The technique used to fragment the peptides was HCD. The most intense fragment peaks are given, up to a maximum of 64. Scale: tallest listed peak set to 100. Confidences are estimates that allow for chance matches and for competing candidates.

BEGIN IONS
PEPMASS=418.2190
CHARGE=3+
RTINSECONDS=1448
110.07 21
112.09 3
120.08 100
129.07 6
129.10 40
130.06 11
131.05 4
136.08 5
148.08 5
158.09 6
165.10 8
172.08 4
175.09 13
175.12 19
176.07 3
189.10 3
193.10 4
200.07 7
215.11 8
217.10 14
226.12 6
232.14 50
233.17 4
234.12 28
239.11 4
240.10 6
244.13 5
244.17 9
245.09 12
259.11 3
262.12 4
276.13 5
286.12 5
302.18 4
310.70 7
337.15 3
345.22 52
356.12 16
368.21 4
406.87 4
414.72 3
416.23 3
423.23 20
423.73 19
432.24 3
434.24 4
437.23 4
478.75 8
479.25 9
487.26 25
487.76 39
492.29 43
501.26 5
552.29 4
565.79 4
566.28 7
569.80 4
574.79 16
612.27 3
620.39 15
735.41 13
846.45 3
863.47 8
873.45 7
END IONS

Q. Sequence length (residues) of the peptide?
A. It has 10 residues.

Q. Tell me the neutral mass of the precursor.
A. 1251.635 Da, obtained as 3 × (m/z − 1.00728).

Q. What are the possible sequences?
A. NFQQDKFLGR
ID confidence: 99%

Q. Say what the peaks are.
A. {"120.08": "immonium F", "345.22": "y3", "232.14": "y2", "492.29": "y4", "487.76": "y8-NH3(2+)", "234.12": "a2", "487.26": "y8-H2O(2+)", "423.23": "y7-H2O(2+)", "423.73": "y7-NH3(2+)", "175.12": "y1", "620.39": "y5", "735.41": "y6", "245.09": "b2-NH3", "863.47": "y7", "215.11": "y2-NH3", "310.70": "y5(2+)", "158.09": "y1-NH3", "244.13": "DK internal", "276.13": "FQ internal", "368.21": "y6(2+)", "302.18": "y5-NH3(2+)", "569.80": "y9(2+)", "262.12": "b2", "846.45": "y7-NH3", "432.24": "y7(2+)", "112.09": "immonium R-NH3"}